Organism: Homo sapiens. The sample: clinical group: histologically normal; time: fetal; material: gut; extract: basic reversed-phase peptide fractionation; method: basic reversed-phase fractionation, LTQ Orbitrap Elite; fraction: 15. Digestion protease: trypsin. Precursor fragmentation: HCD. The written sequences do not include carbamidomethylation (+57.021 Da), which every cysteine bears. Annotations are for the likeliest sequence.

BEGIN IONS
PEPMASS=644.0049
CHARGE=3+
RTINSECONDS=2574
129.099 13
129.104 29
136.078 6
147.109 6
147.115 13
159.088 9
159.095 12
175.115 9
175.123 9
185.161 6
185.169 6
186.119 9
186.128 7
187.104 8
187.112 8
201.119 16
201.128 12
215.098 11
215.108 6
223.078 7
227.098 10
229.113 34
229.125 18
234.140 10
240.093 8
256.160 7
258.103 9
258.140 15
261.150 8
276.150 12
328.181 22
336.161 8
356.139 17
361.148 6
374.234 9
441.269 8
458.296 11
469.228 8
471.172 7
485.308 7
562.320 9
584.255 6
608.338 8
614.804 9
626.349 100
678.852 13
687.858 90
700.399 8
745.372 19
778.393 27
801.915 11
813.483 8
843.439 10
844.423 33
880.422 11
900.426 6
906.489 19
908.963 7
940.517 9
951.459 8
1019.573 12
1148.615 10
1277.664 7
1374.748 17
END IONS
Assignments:
- y1-H2O, 129.104
- y1, 147.115
- b4, 441.269
- int. PEEL, 469.228
- int. DPEE, 471.172
- y5, 562.320
- y12-H2O^2, 678.852
- y12^2, 687.858
- y13^2, 745.372
- y7, 778.393
- y14^2, 801.915
- y8, 906.489
- y16^2, 908.963
- y9, 1019.573
- y10, 1148.615
- y11, 1277.664
Sequence: IDVLDPEELKSESAKEK
Confidence: 0.99
Molecular formula: C83H140N20O32
Calculated mass: 1928.9943 Da
Precursor mass error: -0.7 ppm
Share of listed intensity explained: 32%
Bond coverage: 11 of 16
Taxon: Homo sapiens